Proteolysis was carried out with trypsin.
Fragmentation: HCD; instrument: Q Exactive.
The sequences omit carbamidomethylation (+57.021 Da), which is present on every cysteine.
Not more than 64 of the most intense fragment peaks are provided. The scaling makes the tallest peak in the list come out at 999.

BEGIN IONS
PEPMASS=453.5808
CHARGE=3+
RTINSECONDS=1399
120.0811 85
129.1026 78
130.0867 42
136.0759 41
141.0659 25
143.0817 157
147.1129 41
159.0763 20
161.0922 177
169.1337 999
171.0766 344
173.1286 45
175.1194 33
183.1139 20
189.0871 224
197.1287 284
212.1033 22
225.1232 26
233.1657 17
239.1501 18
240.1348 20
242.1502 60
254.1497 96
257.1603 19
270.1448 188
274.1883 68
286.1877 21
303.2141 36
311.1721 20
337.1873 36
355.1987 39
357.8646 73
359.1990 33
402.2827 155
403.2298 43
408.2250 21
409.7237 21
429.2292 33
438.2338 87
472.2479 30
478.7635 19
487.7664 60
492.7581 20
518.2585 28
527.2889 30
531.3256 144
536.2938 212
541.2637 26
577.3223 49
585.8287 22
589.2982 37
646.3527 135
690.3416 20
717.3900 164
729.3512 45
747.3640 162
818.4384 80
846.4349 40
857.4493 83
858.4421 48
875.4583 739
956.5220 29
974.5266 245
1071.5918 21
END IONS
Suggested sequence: STVPVGTADEVRK
Reliability: 99%
Could also be: none
Mods: none
Calculated monoisotopic mass: 1357.7201 Da
Precursor mass error: +0.3 ppm
Intensity explained: 80%
Cleavages seen: 11 of 12
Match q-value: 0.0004
Neutral mass: 1357.721 Da
Order not shown by the fragments: S1-T2
What each peak is: 169.1337 [internal VP-CO]; 875.4583 [y8]; 171.0766 [b2-H2O]; 197.1287 [internal VP]; 974.5266 [y9]; 189.0871 [b2]; 536.2938 [y10++]; 270.1448 [b3-H2O]; 161.0922 [a2]; 717.3900 [y6]; 402.2827 [y3]; 531.3256 [y4]; 646.3527 [y5]; 254.1497 [internal PVG]; 438.2338 [y8++]; 857.4493 [y8-H2O]; 818.4384 [y7]; 129.1026 [y1-H2O]; 357.8646 [y10+++]; 487.7664 [y9++]; 130.0867 [y1-NH3]; 147.1129 [y1]; 355.1987 [internal PVGT]; 303.2141 [y2]; 429.2292 [y8-H2O++]; 359.1990 [y6++]; 527.2889 [y10-H2O++]; 956.5220 [y9-H2O]; 541.2637 [internal PVGTAD]; 141.0659 [internal GT-H2O]; 585.8287 [y11++]; 286.1877 [y2-NH3]; 409.7237 [y7++]; 159.0763 [internal GT]; 257.1603 [y4-H2O++]; 478.7635 [y9-H2O++]